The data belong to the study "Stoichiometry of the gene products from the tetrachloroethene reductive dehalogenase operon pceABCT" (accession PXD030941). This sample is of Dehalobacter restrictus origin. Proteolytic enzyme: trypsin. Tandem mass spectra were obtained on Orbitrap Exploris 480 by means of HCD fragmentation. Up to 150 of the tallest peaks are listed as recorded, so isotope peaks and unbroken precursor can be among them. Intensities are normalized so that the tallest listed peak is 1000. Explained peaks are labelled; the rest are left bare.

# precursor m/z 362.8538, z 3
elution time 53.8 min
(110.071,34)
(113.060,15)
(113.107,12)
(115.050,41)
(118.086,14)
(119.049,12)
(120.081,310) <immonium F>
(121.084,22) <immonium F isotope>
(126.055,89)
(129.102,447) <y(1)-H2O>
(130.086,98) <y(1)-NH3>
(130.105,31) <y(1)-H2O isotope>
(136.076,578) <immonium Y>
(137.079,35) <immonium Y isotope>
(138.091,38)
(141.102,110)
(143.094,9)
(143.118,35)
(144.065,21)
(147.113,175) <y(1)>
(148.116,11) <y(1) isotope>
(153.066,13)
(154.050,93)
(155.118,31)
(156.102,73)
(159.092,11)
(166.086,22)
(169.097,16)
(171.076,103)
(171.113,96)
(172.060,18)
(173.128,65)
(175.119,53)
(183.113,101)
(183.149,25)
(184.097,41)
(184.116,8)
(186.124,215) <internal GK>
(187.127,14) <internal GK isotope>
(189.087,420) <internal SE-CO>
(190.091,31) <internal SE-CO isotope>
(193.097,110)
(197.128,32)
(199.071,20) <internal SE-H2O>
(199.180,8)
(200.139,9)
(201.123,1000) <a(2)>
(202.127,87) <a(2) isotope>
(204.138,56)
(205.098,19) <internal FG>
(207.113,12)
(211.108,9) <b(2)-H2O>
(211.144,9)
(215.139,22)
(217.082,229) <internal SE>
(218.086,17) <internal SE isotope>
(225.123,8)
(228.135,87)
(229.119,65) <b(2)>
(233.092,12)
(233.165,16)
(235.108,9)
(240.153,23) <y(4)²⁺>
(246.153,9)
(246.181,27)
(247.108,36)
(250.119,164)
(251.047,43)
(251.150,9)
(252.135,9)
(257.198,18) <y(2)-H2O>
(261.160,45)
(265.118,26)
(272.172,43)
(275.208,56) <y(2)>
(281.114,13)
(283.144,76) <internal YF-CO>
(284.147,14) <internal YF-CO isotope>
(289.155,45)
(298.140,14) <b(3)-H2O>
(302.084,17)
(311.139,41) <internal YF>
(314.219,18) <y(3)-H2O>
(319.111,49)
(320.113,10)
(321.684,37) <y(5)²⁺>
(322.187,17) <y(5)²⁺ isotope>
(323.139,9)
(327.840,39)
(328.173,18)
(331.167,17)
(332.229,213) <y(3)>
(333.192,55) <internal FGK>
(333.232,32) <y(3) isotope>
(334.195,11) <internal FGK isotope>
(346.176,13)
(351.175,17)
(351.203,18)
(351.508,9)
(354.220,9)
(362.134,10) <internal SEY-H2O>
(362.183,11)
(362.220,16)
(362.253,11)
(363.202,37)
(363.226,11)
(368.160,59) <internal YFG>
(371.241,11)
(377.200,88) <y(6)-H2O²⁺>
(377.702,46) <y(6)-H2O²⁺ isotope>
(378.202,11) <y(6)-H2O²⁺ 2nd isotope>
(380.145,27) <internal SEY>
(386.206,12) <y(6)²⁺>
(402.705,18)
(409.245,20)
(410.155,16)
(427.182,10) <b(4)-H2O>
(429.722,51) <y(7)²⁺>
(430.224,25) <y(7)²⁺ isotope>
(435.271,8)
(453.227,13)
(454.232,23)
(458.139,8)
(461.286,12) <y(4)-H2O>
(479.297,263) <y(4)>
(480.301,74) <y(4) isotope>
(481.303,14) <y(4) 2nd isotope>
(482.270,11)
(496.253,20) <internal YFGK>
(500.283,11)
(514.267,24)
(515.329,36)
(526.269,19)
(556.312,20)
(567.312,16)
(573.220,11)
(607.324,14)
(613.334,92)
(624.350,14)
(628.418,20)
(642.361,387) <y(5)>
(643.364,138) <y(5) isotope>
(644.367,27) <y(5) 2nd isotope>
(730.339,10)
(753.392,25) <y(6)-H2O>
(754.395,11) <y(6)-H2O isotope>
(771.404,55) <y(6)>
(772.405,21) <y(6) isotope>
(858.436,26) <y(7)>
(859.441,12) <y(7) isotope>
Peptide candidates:
1. DLSEYFGKK, 0.99
Monoisotopic mass: 1085.5393 Da
Error: +0.2 ppm
Matched intensity: 68%
Protein match: Small ribosomal subunit protein uS9 (rpsI, A0A857DEI6)
Taxon: Dehalobacter restrictus
Observed mass: 1085.540 Da
Stretches of unproven order: D1-L2